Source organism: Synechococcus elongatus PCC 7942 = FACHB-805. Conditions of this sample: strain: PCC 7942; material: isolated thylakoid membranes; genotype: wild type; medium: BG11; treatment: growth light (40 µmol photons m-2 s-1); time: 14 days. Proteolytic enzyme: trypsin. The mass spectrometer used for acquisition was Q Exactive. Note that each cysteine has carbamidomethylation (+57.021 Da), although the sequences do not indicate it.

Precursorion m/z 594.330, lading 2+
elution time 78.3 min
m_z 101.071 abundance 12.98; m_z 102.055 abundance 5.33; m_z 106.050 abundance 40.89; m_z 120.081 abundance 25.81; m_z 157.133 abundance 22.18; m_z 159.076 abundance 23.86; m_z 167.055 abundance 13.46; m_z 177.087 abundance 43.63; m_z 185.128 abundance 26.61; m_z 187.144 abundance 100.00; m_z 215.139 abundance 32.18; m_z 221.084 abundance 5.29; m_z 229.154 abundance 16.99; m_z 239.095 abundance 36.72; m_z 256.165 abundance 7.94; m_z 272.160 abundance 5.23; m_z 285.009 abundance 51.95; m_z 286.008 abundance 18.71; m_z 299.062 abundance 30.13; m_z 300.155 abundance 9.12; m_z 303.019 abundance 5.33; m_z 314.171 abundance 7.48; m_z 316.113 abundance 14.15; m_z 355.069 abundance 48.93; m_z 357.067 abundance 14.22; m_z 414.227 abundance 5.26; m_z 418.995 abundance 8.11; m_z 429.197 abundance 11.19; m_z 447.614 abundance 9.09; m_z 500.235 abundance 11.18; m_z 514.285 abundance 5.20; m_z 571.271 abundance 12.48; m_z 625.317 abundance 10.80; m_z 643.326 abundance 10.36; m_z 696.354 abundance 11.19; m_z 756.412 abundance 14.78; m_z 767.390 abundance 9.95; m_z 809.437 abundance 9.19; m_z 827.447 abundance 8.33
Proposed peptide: TLLDAELAAIAS, 0.99
Molecular formula: C52H90N12O19
Monoisotopic mass: 1186.6445 Da
Share of listed intensity explained: 55%
Cleavages seen: 7 of 11
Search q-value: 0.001
From protein: ATPase (Synpcc7942_2148, Q31L91)
Organism: Synechococcus elongatus
Observed mass: 1186.645 Da
Termini: one end was not made by the enzyme
Labelled peaks: 102.055: E immonium | 106.050: y1 | 157.133: internal-LA-CO | 159.076: y2-H2O | 177.087: y2 | 185.128: internal-LA | 187.144: a2 | 215.139: b2 | 256.165: internal-LAA | 272.160: y3-H2O | 300.155: internal-LDA | 314.171: internal-AEL | 316.113: internal-DAE | 414.227: y5-H2O | 429.197: internal-LDAE | 514.285: b5 | 625.317: b6-H2O | 643.326: b6 | 756.412: b7 | 809.437: b8-H2O | 827.447: b8